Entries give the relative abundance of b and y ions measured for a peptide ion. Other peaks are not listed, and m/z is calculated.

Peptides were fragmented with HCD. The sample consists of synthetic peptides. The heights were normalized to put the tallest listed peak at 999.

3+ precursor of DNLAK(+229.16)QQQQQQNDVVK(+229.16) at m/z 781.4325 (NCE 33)
475.344 = 999 "y2"
376.276 = 859 "y1"
803.482 = 559 "y5"
574.413 = 500 "y3"
230.077 = 480 "b2"
689.440 = 430 "y4"
771.456 = 410 "b5"
931.541 = 310 "y6"
899.515 = 280 "b6"
343.161 = 260 "b3"
1027.573 = 260 "b7"
1155.632 = 160 "b8"
642.349 = 120 "b9++"
514.290 = 110 "b7++"
1059.600 = 110 "y7"
1000.568 = 100 "y13++"
414.198 = 90 "b4"
578.320 = 90 "b8++"
965.050 = 90 "y12++"
706.378 = 80 "b10++"
770.407 = 80 "b11++"
1187.658 = 70 "y8"
1283.691 = 70 "b9"
450.261 = 40 "b6++"
1315.717 = 40 "y9"

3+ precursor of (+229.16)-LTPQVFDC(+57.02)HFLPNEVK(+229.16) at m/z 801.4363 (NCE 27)
815.482 = 999 "y5"
794.413 = 739 "b11++"
737.871 = 709 "b10++"
664.337 = 490 "b9++"
928.567 = 180 "y6"
376.276 = 110 "y1"
686.866 = 110 "y9++"
1030.577 = 100 "b7"
475.344 = 80 "y2"
444.302 = 70 "b2"
1075.635 = 70 "y7"
606.851 = 60 "y8++"
768.482 = 60 "b5"
408.245 = 50 "y5++"
1190.608 = 50 "b8"
343.254 = 40 "b1"
604.387 = 40 "y3"
718.430 = 40 "y4"
669.413 = 30 "b4"
464.787 = 20 "y6++"
915.550 = 20 "b6"
964.482 = 20 "b14++"
980.003 = 20 "y14++"
744.379 = 10 "y10++"
817.914 = 10 "y11++"
1014.017 = 10 "b15++"

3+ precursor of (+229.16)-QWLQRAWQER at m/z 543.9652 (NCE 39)
544.308 = 999 "b2"
175.119 = 260 "y1"
358.229 = 100 "b1"
689.337 = 80 "y5"
728.388 = 80 "b9++"
657.392 = 70 "b3"
618.299 = 60 "y4"
663.867 = 60 "b8++"
471.280 = 50 "b5++"
599.838 = 50 "b7++"
636.833 = 50 "y9++"
432.220 = 40 "y3"
304.162 = 20 "y2"
506.798 = 20 "b6++"
785.451 = 20 "b4"

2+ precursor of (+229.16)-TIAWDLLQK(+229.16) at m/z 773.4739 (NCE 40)
331.218 = 999 "b1"
816.445 = 779 "b5"
376.276 = 749 "y1"
515.339 = 729 "b3"
444.302 = 709 "b2"
504.334 = 559 "y2"
730.502 = 470 "y4"
617.418 = 320 "y3"
929.529 = 270 "b6"
845.529 = 250 "y5"
1031.609 = 170 "y6"
1102.646 = 170 "y7"
701.418 = 160 "b4"
1042.613 = 140 "b7"
1170.672 = 70 "b8"
1215.730 = 70 "y8"

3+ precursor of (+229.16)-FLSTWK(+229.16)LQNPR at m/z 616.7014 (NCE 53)
377.239 = 999 "b1"
175.119 = 539 "y1"
272.172 = 529 "y2"
490.323 = 440 "b2"
577.355 = 330 "b3"
678.402 = 200 "b4"
627.357 = 140 "y5"
611.373 = 120 "b6++"
386.215 = 110 "y3"
514.273 = 90 "y4"
837.493 = 40 "b10++"
864.482 = 40 "b5"

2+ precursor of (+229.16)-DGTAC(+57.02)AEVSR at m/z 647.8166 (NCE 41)
950.436 = 999 "y9"
934.414 = 839 "b7"
175.119 = 709 "y1"
734.334 = 539 "b5"
361.219 = 480 "y3"
805.371 = 480 "b6"
574.303 = 460 "b4"
345.197 = 450 "b1"
503.266 = 250 "b3"
792.367 = 180 "y7"
262.151 = 160 "y2"
402.219 = 120 "b2"
721.330 = 120 "y6"
1033.482 = 120 "b8"
561.299 = 110 "y5"
490.262 = 70 "y4"
893.415 = 70 "y8"

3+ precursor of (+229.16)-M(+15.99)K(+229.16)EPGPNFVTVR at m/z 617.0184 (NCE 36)
986.542 = 999 "y9"
175.119 = 925 "y1"
736.925 = 470 "y11++"
432.257 = 279 "b3++"
614.842 = 250 "b7++"
832.468 = 235 "y7"
737.910 = 191 "b9++"
889.489 = 191 "y8"
688.376 = 176 "b8++"
621.372 = 118 "y5"
735.415 = 118 "y6"
375.235 = 103 "y3"
474.303 = 103 "y4"
509.294 = 103 "b5++"
1115.584 = 103 "y10"
274.187 = 88 "y2"
493.775 = 73 "y9++"
788.434 = 73 "b10++"
1474.813 = 73 "b9"
416.737 = 59 "y7++"
377.206 = 44 "b1"
863.506 = 44 "b3"
367.735 = 29 "b2++"
480.783 = 29 "b4++"
837.968 = 29 "b11++"

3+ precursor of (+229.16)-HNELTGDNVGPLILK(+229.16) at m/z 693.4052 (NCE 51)
610.315 = 999 "b3"
376.276 = 939 "y1"
489.360 = 929 "y2"
367.229 = 809 "b1"
305.661 = 729 "b3++"
481.272 = 619 "b2"
241.140 = 410 "b2++"
602.444 = 320 "y3"
723.399 = 240 "b4"
996.495 = 120 "b7"
362.203 = 110 "b4++"
715.528 = 80 "y4"
184.118 = 50 "b1++"
824.446 = 50 "b5"
1110.538 = 50 "b8"
412.727 = 40 "b5++"
812.581 = 40 "y5"
441.238 = 30 "b6++"
498.751 = 30 "b7++"
869.602 = 30 "y6"
881.468 = 30 "b6"

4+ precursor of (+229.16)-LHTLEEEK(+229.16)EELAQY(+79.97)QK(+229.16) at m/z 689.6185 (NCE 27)
941.022 = 999 "b12++"
566.310 = 959 "b10+++"
905.504 = 909 "b11++"
604.005 = 789 "b11+++"
438.215 = 749 "y4++"
747.364 = 689 "y3"
376.276 = 579 "y1"
473.733 = 569 "y5++"
751.380 = 519 "b14+++"
504.334 = 509 "y2"
627.684 = 420 "b12+++"
670.370 = 420 "b13+++"
848.962 = 370 "b10++"
523.296 = 200 "b9+++"
946.460 = 200 "y5"
1005.051 = 180 "b13++"
412.247 = 140 "b5++"
291.184 = 120 "b3++"
719.919 = 120 "b8++"
875.423 = 120 "y4"
374.186 = 110 "y3++"
476.769 = 110 "b6++"
530.276 = 110 "y6++"
480.282 = 100 "b8+++"
794.066 = 90 "b15+++"
1031.511 = 90 "y12++"
784.440 = 80 "b9++"
347.726 = 70 "b4++"
541.290 = 70 "b7++"
837.947 = 40 "y9++"
902.468 = 40 "y10++"
966.990 = 40 "y11++"
1059.544 = 40 "y6"
252.671 = 30 "y2++"

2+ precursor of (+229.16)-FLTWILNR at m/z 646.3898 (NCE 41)
175.119 = 999 "y1"
591.370 = 979 "b3"
777.450 = 879 "b4"
377.239 = 609 "b1"
490.323 = 410 "b2"
890.534 = 350 "b5"
915.541 = 300 "y7"
802.457 = 250 "y6"
402.246 = 180 "y3"
701.409 = 180 "y5"
289.162 = 120 "y2"
515.330 = 80 "y4"
1003.618 = 80 "b6"

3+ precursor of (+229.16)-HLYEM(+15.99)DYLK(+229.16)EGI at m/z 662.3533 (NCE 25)
517.744 = 999 "b6++"
599.276 = 729 "b7++"
675.424 = 629 "y4"
788.508 = 400 "y5"
834.447 = 360 "b9++"
460.231 = 270 "b5++"
655.818 = 200 "b8++"
643.377 = 180 "b3"
772.419 = 160 "b4"
386.713 = 130 "b4++"
480.313 = 130 "b2"
951.571 = 80 "y6"
1066.598 = 80 "y7"
1034.481 = 70 "b6"
132.102 = 50 "y1"
318.166 = 50 "y3"
476.289 = 50 "y6++"
189.123 = 40 "y2"
367.229 = 40 "b1"
898.968 = 40 "b10++"

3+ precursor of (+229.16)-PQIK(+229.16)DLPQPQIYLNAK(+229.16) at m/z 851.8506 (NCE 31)
689.927 = 999 "b8++"
520.829 = 869 "b5++"
1175.699 = 529 "y8"
577.371 = 470 "b6++"
837.503 = 470 "y5"
802.482 = 440 "b10++"
859.024 = 440 "b11++"
561.356 = 310 "y3"
588.353 = 250 "y8++"
1378.846 = 240 "b8"
940.556 = 230 "b12++"
674.440 = 220 "y4"
376.276 = 200 "y1"
950.587 = 190 "y6"
1153.734 = 190 "b6"
447.313 = 160 "y2"
1040.651 = 140 "b5"
1400.810 = 140 "y10"
997.098 = 120 "b13++"
1513.894 = 120 "y11"
625.897 = 110 "b7++"
700.909 = 80 "y10++"
993.593 = 50 "y13++"
1054.119 = 50 "b14++"
1078.646 = 50 "y7"
455.282 = 40 "b2"
463.315 = 40 "b4++"
568.366 = 40 "b3"
738.453 = 40 "b9++"
1089.638 = 40 "b15++"
1303.757 = 40 "y9"
757.451 = 30 "y11++"
1050.135 = 20 "y14++"
814.964 = 10 "y12++"
925.624 = 10 "b4"